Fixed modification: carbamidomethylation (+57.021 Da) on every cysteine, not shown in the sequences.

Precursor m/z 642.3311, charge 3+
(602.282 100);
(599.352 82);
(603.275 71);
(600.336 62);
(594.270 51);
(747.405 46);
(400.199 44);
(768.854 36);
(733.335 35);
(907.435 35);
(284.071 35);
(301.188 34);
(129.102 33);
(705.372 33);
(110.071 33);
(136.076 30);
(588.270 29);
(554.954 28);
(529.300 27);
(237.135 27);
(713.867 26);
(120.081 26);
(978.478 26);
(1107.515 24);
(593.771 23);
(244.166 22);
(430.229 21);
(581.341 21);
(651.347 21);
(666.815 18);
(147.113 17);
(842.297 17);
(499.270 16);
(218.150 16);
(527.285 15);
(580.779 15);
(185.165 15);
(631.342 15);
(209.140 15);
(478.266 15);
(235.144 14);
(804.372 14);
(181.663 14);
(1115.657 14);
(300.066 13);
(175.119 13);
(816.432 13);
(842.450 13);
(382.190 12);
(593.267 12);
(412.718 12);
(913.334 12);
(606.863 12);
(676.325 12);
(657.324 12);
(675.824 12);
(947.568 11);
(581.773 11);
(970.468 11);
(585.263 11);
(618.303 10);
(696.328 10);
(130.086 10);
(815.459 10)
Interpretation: YVHVLADGDIHTSGELAK
Match confidence: 0.90
PTMs: none
Molecular formula: C85H133N23O28
Calculated mass: 1923.9690 Da
Mass error: +1.3 ppm
Share of listed intensity explained: 24%
Bond coverage: 9 of 17
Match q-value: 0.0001
Protein's organism: Mycobacterium tuberculosis
Marked peaks:
- 110.071: H immonium
- 129.102: y1-H2O+
- 130.086: y1-NH3+
- 136.076: Y immonium
- 147.113: y1+
- 218.150: y2+
- 235.144: a2+
- 382.190: b3-H2O+
- 400.199: b3+
- 412.718: y8-H2O++
- 478.266: y9++
- 499.270: b4+
- 554.954: y16+++
- 657.324: y13++
- 705.372: y7+
- 713.867: y14++
- 842.450: y8+
- 970.468: b9+

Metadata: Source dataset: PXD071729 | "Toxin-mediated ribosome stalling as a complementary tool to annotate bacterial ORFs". Species: Mycobacterium tuberculosis H37Rv. Proteins were digested with trypsin. Measurements were performed with Orbitrap Eclipse as the instrument.